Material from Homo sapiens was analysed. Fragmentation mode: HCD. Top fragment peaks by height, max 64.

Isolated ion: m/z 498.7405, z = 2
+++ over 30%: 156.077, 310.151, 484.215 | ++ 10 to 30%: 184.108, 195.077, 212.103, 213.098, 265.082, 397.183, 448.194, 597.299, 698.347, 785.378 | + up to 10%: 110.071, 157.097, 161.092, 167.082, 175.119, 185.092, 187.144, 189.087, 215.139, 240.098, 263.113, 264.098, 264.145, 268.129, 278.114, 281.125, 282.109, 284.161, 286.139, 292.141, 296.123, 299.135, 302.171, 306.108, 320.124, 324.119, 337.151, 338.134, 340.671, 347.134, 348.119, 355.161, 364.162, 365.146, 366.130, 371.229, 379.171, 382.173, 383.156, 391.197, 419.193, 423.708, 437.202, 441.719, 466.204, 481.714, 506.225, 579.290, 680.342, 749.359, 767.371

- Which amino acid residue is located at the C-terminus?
  Histidine (H)

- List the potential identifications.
  - NPSTISSPGH | 0.99

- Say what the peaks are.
  110.071 H immonium; 156.077 y1; 157.097 internal PS-CO; 161.092 internal ST-CO; 167.082 internal PS-H2O; 184.108 a2; 185.092 internal PS; 187.144 internal TI-CO; 189.087 internal ST; 195.077 b2-NH3; 212.103 b2; 213.098 y2; 215.139 internal TI; 268.129 internal PST-H2O; 281.125 b3-H2O; 282.109 b3-NH3; 284.161 internal STI-H2O; 286.139 internal PST; 292.141 y3-H2O; 299.135 b3; 302.171 internal STI; 310.151 y3; 340.671 y7-H2O^2; 379.171 y4-H2O; 382.173 b4-H2O; 383.156 b4-NH3; 397.183 y4; 441.719 y9^2; 466.204 y5-H2O; 484.215 y5; 579.290 y6-H2O; 597.299 y6; 680.342 y7-H2O; 698.347 y7; 785.378 y8

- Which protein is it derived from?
  Regenerating islet-derived protein 3-alpha (REG3A, Q06141), residues 136 to 145.

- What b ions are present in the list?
  b2 and b3.

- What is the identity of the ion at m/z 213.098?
  At m/z 213.098 the ion is y2, which denotes the last 2 residues (GH), charge 1+.

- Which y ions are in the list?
  y1, y2, y3, y4, y5, y6, y7, y8 and y9.